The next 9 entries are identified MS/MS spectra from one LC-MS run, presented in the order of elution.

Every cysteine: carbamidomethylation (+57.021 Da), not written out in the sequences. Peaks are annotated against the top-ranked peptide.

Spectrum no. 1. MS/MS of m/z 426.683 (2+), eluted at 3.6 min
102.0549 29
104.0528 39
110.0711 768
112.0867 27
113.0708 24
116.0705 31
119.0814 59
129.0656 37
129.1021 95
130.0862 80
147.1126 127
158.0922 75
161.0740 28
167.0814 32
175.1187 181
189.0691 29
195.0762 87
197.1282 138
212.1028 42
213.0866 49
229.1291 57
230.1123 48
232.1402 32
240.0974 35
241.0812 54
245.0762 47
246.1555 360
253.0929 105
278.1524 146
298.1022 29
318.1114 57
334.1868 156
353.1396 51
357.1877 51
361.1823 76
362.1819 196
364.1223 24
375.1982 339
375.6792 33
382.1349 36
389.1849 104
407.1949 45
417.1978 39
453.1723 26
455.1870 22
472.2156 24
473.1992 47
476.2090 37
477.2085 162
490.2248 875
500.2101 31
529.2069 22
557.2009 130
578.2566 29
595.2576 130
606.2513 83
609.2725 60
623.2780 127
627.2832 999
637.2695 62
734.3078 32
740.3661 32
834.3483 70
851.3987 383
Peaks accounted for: 102.0549 [imm. E], 104.0528 [imm. M], 129.1021 [y(1)-H2O], 130.0862 [y(1)-NH3], 147.1126 [y(1)], 230.1123 [a(2)], 240.0974 [b(2)-H2O], 241.0812 [b(2)-NH3], 278.1524 [y(2)], 298.1022 [b(3)-NH3], 389.1849 [y(3)-H2O], 407.1949 [y(3)], 557.2009 [b(5)-H2O], 595.2576 [y(5)]
Matches:
- QEGMEMK: 90%
Explained intensity: 15%; Order taken from the database: Q1-E2, G3-M4

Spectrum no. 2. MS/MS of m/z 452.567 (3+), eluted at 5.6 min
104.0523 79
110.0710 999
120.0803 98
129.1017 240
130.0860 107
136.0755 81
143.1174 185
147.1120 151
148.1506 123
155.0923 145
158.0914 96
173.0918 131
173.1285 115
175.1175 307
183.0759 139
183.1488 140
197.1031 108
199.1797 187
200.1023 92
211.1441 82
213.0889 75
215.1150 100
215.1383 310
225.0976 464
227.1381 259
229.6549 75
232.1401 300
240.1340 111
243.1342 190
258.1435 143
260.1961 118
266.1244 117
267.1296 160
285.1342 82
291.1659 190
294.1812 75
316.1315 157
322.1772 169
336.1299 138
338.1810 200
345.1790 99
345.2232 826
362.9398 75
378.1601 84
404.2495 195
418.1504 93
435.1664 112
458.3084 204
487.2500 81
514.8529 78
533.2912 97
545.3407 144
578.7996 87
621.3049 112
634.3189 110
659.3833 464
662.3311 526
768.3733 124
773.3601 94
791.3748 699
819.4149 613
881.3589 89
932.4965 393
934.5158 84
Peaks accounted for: 110.0710 [imm. H], 158.0914 [y(1)-NH3], 175.1175 [y(1)], 183.0759 [b(2)-NH3], 197.1031 [internal SH-CO], 200.1023 [b(2)], 215.1150 [y(2)-NH3], 225.0976 [internal SH], 229.6549 [y(4)++], 232.1401 [y(2)], 240.1340 [internal GSI-H2O], 258.1435 [internal GSI], 338.1810 [internal SHL], 345.2232 [y(3)], 458.3084 [y(4)], 545.3407 [y(5)], 578.7996 [y(11)++], 634.3189 [y(12)-NH3++], 659.3833 [y(7)], 819.4149 [y(8)], 881.3589 [b(9)-NH3], 932.4965 [y(9)]
Matches:
- AQSHLCGGSIIGR: 99%
Explained intensity: 48%; Order taken from the database: A1-Q2, S3-H4

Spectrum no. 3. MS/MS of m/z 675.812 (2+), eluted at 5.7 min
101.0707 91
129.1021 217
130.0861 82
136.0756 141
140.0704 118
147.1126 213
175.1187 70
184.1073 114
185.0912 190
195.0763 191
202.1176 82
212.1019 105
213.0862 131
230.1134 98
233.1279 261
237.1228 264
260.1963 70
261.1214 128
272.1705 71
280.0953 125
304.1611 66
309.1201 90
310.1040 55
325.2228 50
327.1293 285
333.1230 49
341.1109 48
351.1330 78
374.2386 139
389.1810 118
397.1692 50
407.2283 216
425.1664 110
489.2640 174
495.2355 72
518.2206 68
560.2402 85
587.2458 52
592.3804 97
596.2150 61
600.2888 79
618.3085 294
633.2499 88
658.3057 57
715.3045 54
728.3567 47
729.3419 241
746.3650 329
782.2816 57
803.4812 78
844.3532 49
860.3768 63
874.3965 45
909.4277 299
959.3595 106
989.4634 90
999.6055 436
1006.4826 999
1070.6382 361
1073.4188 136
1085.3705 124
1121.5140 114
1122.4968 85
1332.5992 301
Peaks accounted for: 101.0707 [a(1)], 129.1021 [y(1)-H2O], 130.0861 [y(1)-NH3], 136.0756 [imm. Y], 147.1126 [y(1)], 202.1176 [a(2)], 212.1019 [b(2)-H2O], 213.0862 [b(2)-NH3], 230.1134 [b(2)], 233.1279 [internal PY-CO], 260.1963 [y(2)], 261.1214 [internal PY], 327.1293 [b(3)-H2O], 374.2386 [y(3)], 389.1810 [internal PYQ], 425.1664 [b(4)-NH3], 489.2640 [y(4)], 495.2355 [y(8)-NH3++], 518.2206 [internal PYQE], 587.2458 [b(5)-H2O], 618.3085 [y(5)], 633.2499 [internal PYQED], 715.3045 [b(6)-H2O], 728.3567 [y(6)-H2O], 729.3419 [y(6)-NH3], 746.3650 [y(6)], 844.3532 [b(7)-H2O], 909.4277 [y(7)], 989.4634 [y(8)-NH3], 1006.4826 [y(8)], 1073.4188 [b(9)-H2O], 1121.5140 [y(9)]
Matches:
- QTDPYQEDNLK: 99%
Explained intensity: 58%; Order taken from the database: Q1-T2

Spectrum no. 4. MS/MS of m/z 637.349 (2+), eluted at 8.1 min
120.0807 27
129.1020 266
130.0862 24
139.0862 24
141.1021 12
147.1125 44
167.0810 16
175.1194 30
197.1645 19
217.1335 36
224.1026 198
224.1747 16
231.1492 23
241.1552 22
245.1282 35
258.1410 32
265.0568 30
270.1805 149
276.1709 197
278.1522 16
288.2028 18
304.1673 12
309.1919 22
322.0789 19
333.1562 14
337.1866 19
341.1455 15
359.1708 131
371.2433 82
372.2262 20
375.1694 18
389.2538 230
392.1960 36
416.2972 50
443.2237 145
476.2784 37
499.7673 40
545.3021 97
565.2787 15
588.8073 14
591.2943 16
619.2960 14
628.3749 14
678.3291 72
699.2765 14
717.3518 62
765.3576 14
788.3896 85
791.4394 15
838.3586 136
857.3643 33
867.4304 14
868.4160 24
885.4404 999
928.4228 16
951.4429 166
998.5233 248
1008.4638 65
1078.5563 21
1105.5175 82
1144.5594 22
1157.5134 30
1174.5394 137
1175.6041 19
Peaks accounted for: 120.0807 [imm. F], 175.1194 [y(1)], 276.1709 [b(2)], 341.1455 [internal PAGD], 371.2433 [b(3)-H2O], 372.2262 [b(3)-NH3], 389.2538 [b(3)], 443.2237 [y(8)++], 499.7673 [y(9)++], 545.3021 [y(4)], 717.3518 [y(6)], 788.3896 [y(7)], 867.4304 [y(8)-H2O], 868.4160 [y(8)-NH3], 885.4404 [y(8)], 998.5233 [y(9)]
Matches:
- FKLPAGDLQER: 99%
Explained intensity: 51%; Order taken from the database: F1-K2, G6-D7, L8-E10

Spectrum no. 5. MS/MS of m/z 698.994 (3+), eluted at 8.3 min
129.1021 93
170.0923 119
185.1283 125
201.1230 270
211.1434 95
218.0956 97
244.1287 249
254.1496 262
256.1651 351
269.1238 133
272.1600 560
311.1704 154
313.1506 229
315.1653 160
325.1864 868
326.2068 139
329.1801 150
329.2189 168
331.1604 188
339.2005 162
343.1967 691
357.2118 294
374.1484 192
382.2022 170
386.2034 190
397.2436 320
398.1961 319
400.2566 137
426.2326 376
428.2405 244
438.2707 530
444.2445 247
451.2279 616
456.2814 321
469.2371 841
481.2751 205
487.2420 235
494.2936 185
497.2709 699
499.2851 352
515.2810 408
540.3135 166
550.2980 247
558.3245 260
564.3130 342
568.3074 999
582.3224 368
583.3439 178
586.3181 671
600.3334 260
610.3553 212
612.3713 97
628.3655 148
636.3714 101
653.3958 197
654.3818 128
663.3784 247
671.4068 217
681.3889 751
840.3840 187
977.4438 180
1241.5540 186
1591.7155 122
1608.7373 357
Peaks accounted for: 218.0956 [a(2)], 374.1484 [b(3)], 840.3840 [y(7)], 977.4438 [y(8)], 1241.5540 [y(10)], 1591.7155 [y(14)-NH3], 1608.7373 [y(14)]
Matches:
- NMQLPNGVTYHTGTYQDR: 90%
Explained intensity: 7%; Order taken from the database: N1-Q3, P5-V8, T9-Y10, T12-R18

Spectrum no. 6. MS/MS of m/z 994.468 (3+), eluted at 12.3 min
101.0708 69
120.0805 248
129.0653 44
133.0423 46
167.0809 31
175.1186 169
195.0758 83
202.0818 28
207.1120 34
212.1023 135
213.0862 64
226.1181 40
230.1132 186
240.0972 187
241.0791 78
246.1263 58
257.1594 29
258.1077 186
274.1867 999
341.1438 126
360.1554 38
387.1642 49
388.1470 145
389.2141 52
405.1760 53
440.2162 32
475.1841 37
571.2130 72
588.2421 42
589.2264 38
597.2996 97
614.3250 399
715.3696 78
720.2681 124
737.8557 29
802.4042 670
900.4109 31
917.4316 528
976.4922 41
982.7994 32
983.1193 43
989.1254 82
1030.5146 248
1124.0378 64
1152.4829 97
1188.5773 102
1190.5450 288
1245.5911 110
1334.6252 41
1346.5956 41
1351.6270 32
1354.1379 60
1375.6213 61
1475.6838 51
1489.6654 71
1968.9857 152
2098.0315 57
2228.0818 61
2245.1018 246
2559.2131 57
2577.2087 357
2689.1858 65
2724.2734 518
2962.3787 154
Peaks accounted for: 101.0708 [a(1)], 120.0805 [imm. F], 133.0423 [imm. C(cam)], 175.1186 [y(1)], 202.0818 [internal SN], 226.1181 [internal PQ], 230.1132 [a(2)], 240.0972 [b(2)-H2O], 241.0791 [b(2)-NH3], 257.1594 [y(2)-NH3], 258.1077 [b(2)], 274.1867 [y(2)], 341.1438 [internal PQD], 387.1642 [b(3)-H2O], 388.1470 [b(3)-NH3], 389.2141 [y(3)], 405.1760 [b(3)], 440.2162 [internal PQDV], 475.1841 [b(4)-NH3], 588.2421 [b(5)-H2O], 589.2264 [b(5)-NH3], 597.2996 [y(5)-NH3], 614.3250 [y(5)], 715.3696 [y(6)], 720.2681 [b(6)-NH3], 737.8557 [b(12)-H2O++], 802.4042 [y(7)], 900.4109 [y(8)-NH3], 917.4316 [y(8)], 976.4922 [y(17)-NH3++], 1030.5146 [y(9)], 1152.4829 [b(9)-NH3], 1188.5773 [y(20)++], 1190.5450 [y(10)], 1245.5911 [y(21)++], 1354.1379 [y(23)-NH3++], 1375.6213 [y(12)], 1475.6838 [b(12)-NH3], 1489.6654 [y(13)], 1968.9857 [y(17)], 2098.0315 [y(18)], 2228.0818 [y(19)-NH3], 2245.1018 [y(19)], 2559.2131 [y(22)-H2O], 2577.2087 [y(22)], 2724.2734 [y(23)]
Matches:
- QEFSNMFERPILNGQCIDSTPQDVR: 99%
Explained intensity: 87%; Order taken from the database: Q1-E2, R9-L12, G14-Q15, P21-Q22

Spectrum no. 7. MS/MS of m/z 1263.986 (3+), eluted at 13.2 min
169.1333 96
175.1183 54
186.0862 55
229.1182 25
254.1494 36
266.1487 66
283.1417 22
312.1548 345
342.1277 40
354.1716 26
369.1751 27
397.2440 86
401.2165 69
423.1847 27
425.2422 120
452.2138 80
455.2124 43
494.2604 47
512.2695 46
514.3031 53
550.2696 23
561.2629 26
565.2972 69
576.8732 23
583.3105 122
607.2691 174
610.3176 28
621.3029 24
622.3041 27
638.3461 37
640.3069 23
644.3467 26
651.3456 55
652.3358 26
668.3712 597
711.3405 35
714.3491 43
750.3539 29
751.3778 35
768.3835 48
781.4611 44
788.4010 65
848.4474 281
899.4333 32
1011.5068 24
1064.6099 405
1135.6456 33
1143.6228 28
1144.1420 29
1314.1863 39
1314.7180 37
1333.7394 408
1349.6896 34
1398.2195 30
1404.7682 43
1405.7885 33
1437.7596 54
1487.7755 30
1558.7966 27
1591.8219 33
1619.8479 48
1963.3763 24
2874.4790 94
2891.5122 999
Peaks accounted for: 175.1183 [y(1)], 186.0862 [b(2)], 229.1182 [internal DL], 266.1487 [internal PPA], 283.1417 [b(3)], 312.1548 [internal PVD], 342.1277 [internal PED], 397.2440 [internal PSVI], 455.2124 [internal PEDL], 494.2604 [internal PPAVE], 512.2695 [internal PVDLS], 583.3105 [internal PEDLK], 607.2691 [internal PPAPED], 610.3176 [b(6)], 640.3069 [internal PQQASQ], 651.3456 [y(6)-NH3], 668.3712 [y(6)], 768.3835 [b(8)], 781.4611 [y(7)], 899.4333 [b(9)], 1064.6099 [y(10)], 1135.6456 [y(11)], 1333.7394 [y(13)], 1404.7682 [y(14)], 1437.7596 [y(28)-NH3++], 1619.8479 [y(16)], 2874.4790 [y(28)-NH3], 2891.5122 [y(28)]
Matches:
- GQPVDLSAMPPAPEDLKPQQASQAPTAPSVIPPAVER: 90%
Explained intensity: 71%; Order taken from the database: G1-Q2, V4-L6, S7-A8, P10-A21, S22-Q23, P25-T26, P28-V30, P32-E36

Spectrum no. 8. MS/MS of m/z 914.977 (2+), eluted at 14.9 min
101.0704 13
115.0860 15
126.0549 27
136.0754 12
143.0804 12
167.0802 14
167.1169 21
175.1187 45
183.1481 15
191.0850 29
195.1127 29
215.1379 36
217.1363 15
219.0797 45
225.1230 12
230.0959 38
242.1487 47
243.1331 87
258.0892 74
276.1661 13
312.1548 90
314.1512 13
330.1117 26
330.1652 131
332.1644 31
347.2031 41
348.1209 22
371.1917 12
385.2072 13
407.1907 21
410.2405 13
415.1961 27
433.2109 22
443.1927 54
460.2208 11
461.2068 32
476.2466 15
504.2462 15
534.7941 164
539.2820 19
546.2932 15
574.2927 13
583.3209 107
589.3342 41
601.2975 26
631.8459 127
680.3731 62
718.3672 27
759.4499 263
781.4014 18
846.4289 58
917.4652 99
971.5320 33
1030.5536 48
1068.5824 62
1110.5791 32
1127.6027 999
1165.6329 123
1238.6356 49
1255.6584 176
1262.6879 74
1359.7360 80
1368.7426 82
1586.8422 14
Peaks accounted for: 101.0704 [imm. Q], 175.1187 [y(1)], 191.0850 [internal SM-CO], 215.1379 [a(2)], 219.0797 [internal SM], 225.1230 [b(2)-H2O], 242.1487 [internal LQ], 243.1331 [b(2)], 276.1661 [y(2)], 312.1548 [b(3)-H2O], 314.1512 [internal SML-H2O], 330.1117 [internal ESM-H2O], 330.1652 [b(3)], 332.1644 [internal SML], 347.2031 [y(3)], 348.1209 [internal ESM], 371.1917 [internal QEL], 410.2405 [internal QPLA], 433.2109 [a(4)], 443.1927 [b(4)-H2O], 460.2208 [internal SMLQ], 461.2068 [b(4)], 476.2466 [y(4)], 539.2820 [internal PLAQE], 546.2932 [a(5)], 574.2927 [b(5)], 589.3342 [y(5)], 718.3672 [y(6)], 846.4289 [y(7)], 917.4652 [y(8)], 1030.5536 [y(9)], 1110.5791 [y(10)-NH3], 1127.6027 [y(10)], 1238.6356 [y(11)-NH3], 1255.6584 [y(11)], 1368.7426 [y(12)]
Matches:
- LESMLQPLAQELEATR: 99%
Explained intensity: 62%; Order taken from the database: L1-E2

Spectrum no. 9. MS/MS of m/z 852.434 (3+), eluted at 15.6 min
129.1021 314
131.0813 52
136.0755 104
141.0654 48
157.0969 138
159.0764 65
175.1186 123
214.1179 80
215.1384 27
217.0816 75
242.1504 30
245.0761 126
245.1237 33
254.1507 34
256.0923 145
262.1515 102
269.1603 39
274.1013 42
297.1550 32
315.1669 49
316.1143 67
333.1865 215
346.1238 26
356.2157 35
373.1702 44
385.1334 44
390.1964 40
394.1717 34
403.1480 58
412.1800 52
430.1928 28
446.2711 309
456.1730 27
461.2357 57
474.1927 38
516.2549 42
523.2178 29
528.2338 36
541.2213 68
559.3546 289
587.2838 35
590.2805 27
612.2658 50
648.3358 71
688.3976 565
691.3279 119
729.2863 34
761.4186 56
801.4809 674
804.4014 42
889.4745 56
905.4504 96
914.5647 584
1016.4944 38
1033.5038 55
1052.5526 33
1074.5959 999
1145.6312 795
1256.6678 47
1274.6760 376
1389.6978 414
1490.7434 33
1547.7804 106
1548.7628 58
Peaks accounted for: 129.1021 [y(1)-H2O], 136.0755 [imm. Y], 373.1702 [y(3)-NH3], 390.1964 [y(3)], 461.2357 [y(4)], 590.2805 [y(5)], 648.3358 [b(5)], 691.3279 [y(6)], 761.4186 [b(6)], 804.4014 [y(7)], 889.4745 [b(7)], 905.4504 [y(8)], 1016.4944 [y(9)-NH3], 1033.5038 [y(9)], 1052.5526 [b(8)]
Matches:
- KNYELIQYLDEIQTLTEANEK: 90%
Explained intensity: 13%; Order taken from the database: K1-L5, L9-I12, N19-K21

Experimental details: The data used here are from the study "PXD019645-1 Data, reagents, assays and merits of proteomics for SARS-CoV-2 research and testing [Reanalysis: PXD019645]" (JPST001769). Digestion protease: trypsin. Recorded on Orbitrap Fusion Lumos.